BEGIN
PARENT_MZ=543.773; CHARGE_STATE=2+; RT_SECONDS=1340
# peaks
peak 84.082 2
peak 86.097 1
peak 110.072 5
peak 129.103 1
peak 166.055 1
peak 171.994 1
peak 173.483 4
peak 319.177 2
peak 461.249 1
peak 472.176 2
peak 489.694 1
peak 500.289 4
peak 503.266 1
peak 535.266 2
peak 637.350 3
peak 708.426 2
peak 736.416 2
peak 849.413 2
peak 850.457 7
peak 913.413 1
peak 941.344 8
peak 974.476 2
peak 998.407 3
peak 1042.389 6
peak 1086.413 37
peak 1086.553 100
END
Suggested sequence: RLTEHVNAM(ox) - 90%
Modified residues: oxidation on M9
Formula: C44H75N15O15S
Monoisotopic mass: 1085.5288 Da
Explained intensity: 16%
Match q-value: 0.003
Observed mass: 1085.531 Da
Order not fixed by the main ion series: R1-E4
Annotation:
86.10	imm(L/I)
110.07	imm(H)
166.06	y_1
319.18	b_5^2
461.25	b_8^2
500.29	b_4
535.27	precursor-NH3^2
637.35	b_5
708.43	a_6
736.42	b_6
850.46	b_7
913.41	y_8-NH3

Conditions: The analysed material came from Homo sapiens. HLA-I complexes from SK-N-MC/HLA-A*02:01 cells were immunoprecipitated (bb7.2 then w6/32) and acid-eluted. Peptides were fractionated on monolithic C18 RP-HPLC into pools, then analysed label-free on an Orbitrap Fusion. The sample: run type: fraction series; strain: SK-N-MC expressing HLA-A*02:01; material: cells; health: Ewing sarcoma; treatment: untreated; extract: HLA class I peptides (bb7.2 immunoprecipitation); fraction: 3. Undigested sample; no protease applied. The mass spectrometer used for acquisition was Orbitrap Fusion.